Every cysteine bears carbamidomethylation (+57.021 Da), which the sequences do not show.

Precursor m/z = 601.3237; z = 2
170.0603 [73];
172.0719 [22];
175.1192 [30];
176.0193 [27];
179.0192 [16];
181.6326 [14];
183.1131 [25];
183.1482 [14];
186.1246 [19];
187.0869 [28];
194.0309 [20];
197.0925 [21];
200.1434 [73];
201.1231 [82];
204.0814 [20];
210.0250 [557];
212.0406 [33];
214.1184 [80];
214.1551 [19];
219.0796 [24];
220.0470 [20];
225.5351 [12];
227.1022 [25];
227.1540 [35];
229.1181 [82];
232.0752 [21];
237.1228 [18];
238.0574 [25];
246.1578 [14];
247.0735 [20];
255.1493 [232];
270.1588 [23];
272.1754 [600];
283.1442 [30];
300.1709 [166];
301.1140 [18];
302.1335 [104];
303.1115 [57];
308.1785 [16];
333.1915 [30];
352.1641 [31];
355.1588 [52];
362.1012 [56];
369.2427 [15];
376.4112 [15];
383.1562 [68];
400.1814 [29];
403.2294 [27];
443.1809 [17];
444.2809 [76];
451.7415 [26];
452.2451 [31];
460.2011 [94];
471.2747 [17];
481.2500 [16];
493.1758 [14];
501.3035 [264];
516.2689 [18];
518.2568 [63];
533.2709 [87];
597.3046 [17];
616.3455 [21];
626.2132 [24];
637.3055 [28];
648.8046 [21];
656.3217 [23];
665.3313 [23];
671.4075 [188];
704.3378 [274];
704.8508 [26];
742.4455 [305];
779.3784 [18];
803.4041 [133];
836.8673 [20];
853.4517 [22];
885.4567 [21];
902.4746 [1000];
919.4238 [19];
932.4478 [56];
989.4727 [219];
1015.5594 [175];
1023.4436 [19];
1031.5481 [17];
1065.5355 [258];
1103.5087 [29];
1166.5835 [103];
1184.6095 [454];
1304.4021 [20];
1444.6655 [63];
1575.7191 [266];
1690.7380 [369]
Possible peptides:
  WLCAAVGPSIK	0.99
Monoisotopic mass: 1200.6325 Da | Bonds covered: 6 of 10 | Observed mass: 1200.633 Da
Annotation: 444.2809 [y4], 501.3035 [y5], 671.4075 [y7], 742.4455 [y8], 902.4746 [y9], 451.7415 [y9^2+], 1015.5594 [y10], 300.1709 [b2], 460.2011 [b3], 885.4567 [y9-NH3], 272.1754 [a2], 303.1115 [internal-CAA]

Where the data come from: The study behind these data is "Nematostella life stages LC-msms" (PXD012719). The sample analysed here came from Nematostella vectensis. The peptides result from digestion with trypsin. The mass spectrometer used for acquisition was Q Exactive. Fragment peaks have been charge-reduced to 1+ wherever their charge could be determined.